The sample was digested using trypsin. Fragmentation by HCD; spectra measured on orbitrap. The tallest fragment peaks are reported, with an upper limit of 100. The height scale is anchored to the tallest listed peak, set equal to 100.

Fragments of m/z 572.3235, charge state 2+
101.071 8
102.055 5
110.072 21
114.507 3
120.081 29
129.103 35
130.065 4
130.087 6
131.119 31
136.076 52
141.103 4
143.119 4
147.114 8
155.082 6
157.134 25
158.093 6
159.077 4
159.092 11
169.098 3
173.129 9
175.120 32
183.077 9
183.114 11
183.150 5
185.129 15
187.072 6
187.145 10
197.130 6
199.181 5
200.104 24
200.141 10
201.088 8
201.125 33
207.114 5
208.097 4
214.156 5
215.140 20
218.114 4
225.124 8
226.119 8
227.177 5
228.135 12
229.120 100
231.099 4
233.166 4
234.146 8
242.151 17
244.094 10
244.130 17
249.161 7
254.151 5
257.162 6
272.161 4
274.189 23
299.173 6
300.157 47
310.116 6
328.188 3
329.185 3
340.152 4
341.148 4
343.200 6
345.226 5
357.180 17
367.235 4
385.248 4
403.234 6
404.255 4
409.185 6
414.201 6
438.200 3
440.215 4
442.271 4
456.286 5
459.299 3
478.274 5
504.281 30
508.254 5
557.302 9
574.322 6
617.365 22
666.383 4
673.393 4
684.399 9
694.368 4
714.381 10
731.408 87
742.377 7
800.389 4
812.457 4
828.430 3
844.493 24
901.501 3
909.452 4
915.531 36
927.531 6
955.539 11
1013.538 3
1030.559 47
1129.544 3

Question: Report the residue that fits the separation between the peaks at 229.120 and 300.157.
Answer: Between the peaks lies a gap of 71.037, matching alanine (A), for which the residue mass is 71.037.

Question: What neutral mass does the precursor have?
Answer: 1142.632 Da, found by subtracting 1.00728 from the m/z and multiplying the difference by 2.

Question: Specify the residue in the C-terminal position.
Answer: Arginine, written R.

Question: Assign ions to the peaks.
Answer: 175.120 y1 +R | 274.189 y2 +V | 403.234 y3 +E | 504.281 y4 +T | 617.365 y5 +I | 731.408 y6 +N | 844.493 y7 +I | 915.531 y8 +A | 1030.559 y9 +D | 229.120 b2 +ID | 300.157 b3 +A | 158.093 y1-NH3 | 257.162 y2-NH3 | 714.381 y6-NH3 | 1013.538 y9-NH3 | 201.125 a2 | 272.161 a3 | 157.134 AI-CO internal | 159.077 DA-CO internal | 185.129 AI internal | 187.072 DA internal | 187.145 IT-CO internal | 197.130 IT-H2O internal | 200.141 IN-CO internal | 215.140 IT internal | 228.135 IN internal | 231.099 TE internal | 299.173 AIN internal | 329.185 NIT internal | 414.201 DAIN internal | 442.271 INIT internal | 102.055 imm. E

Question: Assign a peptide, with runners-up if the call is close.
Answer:
- IDAINITEVR: firm, 99%

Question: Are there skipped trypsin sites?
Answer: Missed cleavages: none.

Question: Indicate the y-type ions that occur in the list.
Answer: y1, y2, y3, y4, y5, y6, y7, y8 and y9.

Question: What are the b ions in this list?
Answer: b2 and b3.

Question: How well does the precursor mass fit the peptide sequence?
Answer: That is an error of +2.5 ppm, since the calculated m/z is 572.3220.